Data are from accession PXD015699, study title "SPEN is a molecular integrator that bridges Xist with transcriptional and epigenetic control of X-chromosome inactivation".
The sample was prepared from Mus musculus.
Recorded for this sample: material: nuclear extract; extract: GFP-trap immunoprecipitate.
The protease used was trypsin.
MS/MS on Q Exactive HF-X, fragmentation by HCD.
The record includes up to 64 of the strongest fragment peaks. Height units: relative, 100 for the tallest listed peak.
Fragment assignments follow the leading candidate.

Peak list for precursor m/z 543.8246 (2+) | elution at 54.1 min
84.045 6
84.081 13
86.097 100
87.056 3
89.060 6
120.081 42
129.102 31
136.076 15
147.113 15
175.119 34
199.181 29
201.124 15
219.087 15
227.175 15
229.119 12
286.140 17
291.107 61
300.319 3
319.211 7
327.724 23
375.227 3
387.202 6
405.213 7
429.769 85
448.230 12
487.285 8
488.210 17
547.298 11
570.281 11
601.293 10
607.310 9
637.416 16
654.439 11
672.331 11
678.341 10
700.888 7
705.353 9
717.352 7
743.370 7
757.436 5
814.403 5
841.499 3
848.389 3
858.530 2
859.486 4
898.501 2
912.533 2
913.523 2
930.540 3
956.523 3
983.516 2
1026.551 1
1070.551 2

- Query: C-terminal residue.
  Arginine [R].

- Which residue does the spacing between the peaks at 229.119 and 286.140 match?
  With a residue mass of 57.021, glycine (G) matches the gap of 57.021.

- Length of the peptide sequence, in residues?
  Residues: 9.

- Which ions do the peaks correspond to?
  imm L/I 86.097
imm F 120.081
y1 175.119
int LL-CO 199.181
a2 201.124
int LL 227.175
b2 229.119
b3 286.140
y5-NH3 2+ 319.211
y5 2+ 327.724
y7 2+ 429.769
y8 2+ 487.285
y5-NH3 637.416
y5 654.439
y7-NH3 841.499
y7 858.530
b8 912.533
y8-NH3 956.523

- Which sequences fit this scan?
  LDGFPLLRR
Estimated confidence: high
Also possible: none found
Likely interfering peptide: SREDLAAAVSVSTKFPAYEK, 4+, precursor 543.04. Ions: y1 147.113, b4 488.210, b5 601.293, y5 607.310, b6 672.331, b7 743.370, b8 814.403, y8 983.516, y9 1070.551